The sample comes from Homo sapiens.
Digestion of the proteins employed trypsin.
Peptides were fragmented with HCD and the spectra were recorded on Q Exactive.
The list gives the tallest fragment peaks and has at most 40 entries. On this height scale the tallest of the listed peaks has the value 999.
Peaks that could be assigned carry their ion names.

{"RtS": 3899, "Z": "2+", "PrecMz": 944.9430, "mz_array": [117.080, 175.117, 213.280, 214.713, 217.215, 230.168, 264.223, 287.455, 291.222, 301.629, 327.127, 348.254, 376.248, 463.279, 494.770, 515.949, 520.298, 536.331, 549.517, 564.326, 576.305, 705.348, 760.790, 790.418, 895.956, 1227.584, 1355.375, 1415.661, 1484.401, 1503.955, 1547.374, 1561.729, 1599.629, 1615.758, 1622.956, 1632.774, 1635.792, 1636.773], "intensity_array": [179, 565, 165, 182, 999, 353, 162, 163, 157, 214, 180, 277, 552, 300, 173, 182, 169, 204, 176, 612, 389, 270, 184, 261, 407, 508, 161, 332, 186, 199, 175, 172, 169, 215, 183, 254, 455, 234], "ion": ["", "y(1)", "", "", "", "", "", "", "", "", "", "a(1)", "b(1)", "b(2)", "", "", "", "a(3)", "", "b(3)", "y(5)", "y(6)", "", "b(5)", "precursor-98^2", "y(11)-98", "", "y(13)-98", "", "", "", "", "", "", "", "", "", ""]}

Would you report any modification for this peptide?
Yes (a TMTpro tag on the N-terminus and phosphorylation on S8).

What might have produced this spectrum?
[TMTpro]-ASTPEVQS[Phospho]EQSSVR [98%]

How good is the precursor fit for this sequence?
theoretical_mz=944.9523; error=-9.8 ppm.

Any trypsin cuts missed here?
None were missed.

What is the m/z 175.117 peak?
m/z 175.117 is identified as y(1), representing the last residue (R), charge 1+.